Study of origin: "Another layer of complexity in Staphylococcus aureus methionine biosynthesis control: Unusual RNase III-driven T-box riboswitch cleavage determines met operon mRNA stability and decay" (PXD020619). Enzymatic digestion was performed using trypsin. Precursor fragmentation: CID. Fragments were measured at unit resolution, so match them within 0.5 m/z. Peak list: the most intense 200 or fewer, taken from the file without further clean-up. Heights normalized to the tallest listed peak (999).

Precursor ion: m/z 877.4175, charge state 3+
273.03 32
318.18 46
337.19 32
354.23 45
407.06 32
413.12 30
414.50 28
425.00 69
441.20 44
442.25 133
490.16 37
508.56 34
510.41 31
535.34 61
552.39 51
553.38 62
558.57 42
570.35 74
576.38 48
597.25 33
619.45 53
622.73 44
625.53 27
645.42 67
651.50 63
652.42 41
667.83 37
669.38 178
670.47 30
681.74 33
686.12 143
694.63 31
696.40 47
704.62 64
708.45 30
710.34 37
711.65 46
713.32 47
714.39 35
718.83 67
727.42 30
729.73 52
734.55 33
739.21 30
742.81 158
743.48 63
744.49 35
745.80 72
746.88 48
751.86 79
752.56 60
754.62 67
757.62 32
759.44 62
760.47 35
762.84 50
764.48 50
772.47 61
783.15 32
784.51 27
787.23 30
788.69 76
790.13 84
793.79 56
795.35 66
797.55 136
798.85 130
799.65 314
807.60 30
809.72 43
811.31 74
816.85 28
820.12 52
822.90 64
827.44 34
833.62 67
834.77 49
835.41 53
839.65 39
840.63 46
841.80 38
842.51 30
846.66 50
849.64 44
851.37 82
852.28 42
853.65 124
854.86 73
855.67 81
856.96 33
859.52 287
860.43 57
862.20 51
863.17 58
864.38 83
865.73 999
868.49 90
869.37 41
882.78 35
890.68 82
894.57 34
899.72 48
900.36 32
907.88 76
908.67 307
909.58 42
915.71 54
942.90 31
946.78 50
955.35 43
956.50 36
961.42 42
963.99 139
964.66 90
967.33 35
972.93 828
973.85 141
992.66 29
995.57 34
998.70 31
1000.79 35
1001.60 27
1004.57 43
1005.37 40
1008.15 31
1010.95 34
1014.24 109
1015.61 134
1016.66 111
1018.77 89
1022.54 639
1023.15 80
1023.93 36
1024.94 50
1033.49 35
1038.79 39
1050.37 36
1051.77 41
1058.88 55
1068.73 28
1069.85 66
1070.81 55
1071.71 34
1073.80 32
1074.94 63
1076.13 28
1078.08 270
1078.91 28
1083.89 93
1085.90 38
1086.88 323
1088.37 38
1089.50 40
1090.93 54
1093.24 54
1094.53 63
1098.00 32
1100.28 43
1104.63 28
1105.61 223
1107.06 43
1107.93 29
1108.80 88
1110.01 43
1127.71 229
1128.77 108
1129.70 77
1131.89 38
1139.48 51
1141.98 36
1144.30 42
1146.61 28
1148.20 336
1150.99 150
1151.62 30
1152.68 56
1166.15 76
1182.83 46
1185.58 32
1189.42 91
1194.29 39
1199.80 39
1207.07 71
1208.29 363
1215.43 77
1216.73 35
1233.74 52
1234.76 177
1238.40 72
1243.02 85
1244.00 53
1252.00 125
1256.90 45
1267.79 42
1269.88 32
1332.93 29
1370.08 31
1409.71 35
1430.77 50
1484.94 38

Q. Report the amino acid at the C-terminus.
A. The residue is lysine (K).

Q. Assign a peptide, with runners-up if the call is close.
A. QSNEQVEAFLNK(+8)ESQWQEEYK(+8)
Probability: 99%

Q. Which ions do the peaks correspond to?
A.
972.93	y15++
1022.54	y16++
1208.29	y19++
1148.20	b19-H2O++
1086.88	y17++
799.65	y12++
908.67	y14++
1105.61	y8
669.38	b6-NH3
1234.76	y9
742.81	y11++
1150.99	y18++
686.12	y10++
963.99	b16++
797.55	b7-H2O
1015.61	b9-H2O
442.25	b4-NH3
1252.00	y20++
868.49	b8-H2O
890.68	y6
576.38	y4
318.18	y2
869.37	b8-H2O M+1
1033.49	b9
670.47	b6-NH3 M+1
1146.61	b10

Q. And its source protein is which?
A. Uncharacterized protein (NWMN_2348, A0A0H3KAA6), residues 5 to 25.

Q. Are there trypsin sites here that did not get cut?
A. No.

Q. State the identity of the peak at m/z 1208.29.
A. The identity of the m/z 1208.29 peak is y19++: the last 19 residues (NEQVEAFLNKESQWQEEYK), charge 2+.